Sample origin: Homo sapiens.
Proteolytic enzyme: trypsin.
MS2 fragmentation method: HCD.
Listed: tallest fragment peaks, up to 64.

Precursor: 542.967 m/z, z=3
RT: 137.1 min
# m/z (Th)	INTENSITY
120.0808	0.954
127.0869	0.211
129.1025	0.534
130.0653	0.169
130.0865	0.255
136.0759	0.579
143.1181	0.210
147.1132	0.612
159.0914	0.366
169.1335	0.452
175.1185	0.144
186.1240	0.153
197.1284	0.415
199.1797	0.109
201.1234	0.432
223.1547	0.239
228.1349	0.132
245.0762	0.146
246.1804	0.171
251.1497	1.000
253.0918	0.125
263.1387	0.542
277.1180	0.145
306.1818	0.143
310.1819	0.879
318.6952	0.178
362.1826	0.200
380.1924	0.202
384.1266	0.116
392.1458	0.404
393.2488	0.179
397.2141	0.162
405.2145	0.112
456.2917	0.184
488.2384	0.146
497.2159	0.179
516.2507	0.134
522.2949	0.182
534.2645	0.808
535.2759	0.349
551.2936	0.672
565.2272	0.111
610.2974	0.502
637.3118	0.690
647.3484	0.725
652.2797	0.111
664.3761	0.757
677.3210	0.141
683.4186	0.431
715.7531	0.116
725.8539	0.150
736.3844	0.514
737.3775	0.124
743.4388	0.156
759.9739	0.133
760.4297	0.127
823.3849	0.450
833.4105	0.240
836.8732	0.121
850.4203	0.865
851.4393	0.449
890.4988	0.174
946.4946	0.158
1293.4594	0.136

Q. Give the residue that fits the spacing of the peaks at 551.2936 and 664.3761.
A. For a gap of 113.0825, the match is leucine or isoleucine (L/I), with residue mass 113.0841.

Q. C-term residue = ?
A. It is lysine (K).

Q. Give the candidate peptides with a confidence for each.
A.
1. HLEK(carb)ILNVDEFVK (confidence 85%)
2. (carb)-HLEKILNVDEFVK (confidence 15%)
These differ only in where the modification sits.

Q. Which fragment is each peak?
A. 147.1132 y1 +K, 246.1804 y2 +V, 393.2488 y3 +F, 197.1284 y3++, 522.2949 y4 +E, 637.3118 y5 +D, 736.3844 y6 +V, 850.4203 y7 +N, 251.1497 b2 +HL, 380.1924 b3 +E, 551.2936 b4 +K(carb), 664.3761 b5 +I, 129.1025 y1-H2O, 130.0865 y1-NH3, 833.4105 y7-NH3, 946.4946 y8-NH3, 362.1826 b3-H2O, 534.2645 b4-NH3, 647.3484 b5-NH3, 760.4297 b6-NH3, 223.1547 a2, 228.1349 internal-LN, 245.0762 internal-DE, 277.1180 internal-EF, 392.1458 internal-DEF, 120.0808 immonium F

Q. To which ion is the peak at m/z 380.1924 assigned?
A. The m/z 380.1924 peak is b3, meaning the first 3 residues (HLE), charge 1+.

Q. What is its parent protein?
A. Integrator complex subunit 7 (INTS7, Q9NVH2), residues 93 to 105.

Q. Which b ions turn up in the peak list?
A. b2, b3, b4 and b5.

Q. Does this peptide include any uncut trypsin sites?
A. No, none.